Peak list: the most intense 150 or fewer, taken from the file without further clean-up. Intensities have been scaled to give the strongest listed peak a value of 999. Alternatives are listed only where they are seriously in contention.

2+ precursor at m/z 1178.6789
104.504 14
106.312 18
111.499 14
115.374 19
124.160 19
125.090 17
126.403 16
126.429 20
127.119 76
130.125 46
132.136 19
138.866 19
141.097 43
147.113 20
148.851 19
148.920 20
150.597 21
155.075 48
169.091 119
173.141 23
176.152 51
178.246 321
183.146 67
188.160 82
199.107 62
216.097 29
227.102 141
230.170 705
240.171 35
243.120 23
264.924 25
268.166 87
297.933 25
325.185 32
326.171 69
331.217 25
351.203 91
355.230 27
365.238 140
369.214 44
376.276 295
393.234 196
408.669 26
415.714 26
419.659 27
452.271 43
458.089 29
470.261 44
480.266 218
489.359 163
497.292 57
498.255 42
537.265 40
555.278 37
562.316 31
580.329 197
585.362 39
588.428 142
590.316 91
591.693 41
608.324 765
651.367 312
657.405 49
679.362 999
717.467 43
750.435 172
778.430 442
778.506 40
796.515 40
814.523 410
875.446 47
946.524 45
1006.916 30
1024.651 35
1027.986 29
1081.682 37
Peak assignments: {"376.276": "y1", "489.359": "y2", "588.428": "y3", "717.467": "y4", "814.523": "y5", "1024.651": "y7", "1081.682": "y8", "393.234": "b1", "480.266": "b2", "608.324": "b3", "679.362": "b4", "778.430": "b5", "946.524": "b7", "796.515": "y5-H2O", "590.316": "b3-H2O", "365.238": "a1", "452.271": "a2", "580.329": "a3", "651.367": "a4", "750.435": "a5", "199.107": "PE-CO internal", "216.097": "SQ internal", "227.102": "PE internal", "268.166": "AVP internal", "326.171": "PEV internal", "369.214": "PAVT internal", "498.255": "PAVTE internal", "555.278": "PAVTEG internal", "230.170": "cleaved tag", "127.119": "reporter ion"}
Proposed sequence: [+229.1629]-YSQAVPAVTEGPIPEVLK[+229.1629] 99%
Chemical formula: C103[13C]8H180N22[15N]2O31
Monoisotopic mass: 2355.3455 Da
Mass error: -1.0 ppm
Share of listed intensity explained: 76%
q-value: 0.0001
Protein match: Cathepsin D (CTSD, P07339)
Position in protein: 55-72
Taxon: Homo sapiens
Order not shown by the fragments: P6-A7, V8-E10, P12-I13

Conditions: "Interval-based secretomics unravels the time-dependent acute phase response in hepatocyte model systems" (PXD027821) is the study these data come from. Sample origin: Homo sapiens. Conditions of this sample: material: secretome (cell culture supernatant). Peptides were generated by digestion with trypsin. Acquisition was done on Q Exactive.